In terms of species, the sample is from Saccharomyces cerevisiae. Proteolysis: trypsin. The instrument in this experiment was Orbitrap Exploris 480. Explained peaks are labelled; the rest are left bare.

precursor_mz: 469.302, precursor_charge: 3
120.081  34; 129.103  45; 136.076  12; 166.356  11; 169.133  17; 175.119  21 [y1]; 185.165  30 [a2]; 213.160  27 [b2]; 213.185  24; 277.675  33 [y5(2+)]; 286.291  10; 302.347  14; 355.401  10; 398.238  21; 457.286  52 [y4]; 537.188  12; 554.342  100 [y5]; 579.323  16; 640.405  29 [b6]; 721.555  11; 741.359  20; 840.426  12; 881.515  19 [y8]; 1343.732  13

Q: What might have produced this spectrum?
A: IVALKDIVPPGKR
Chance of being right: 0.99
Close rivals: none close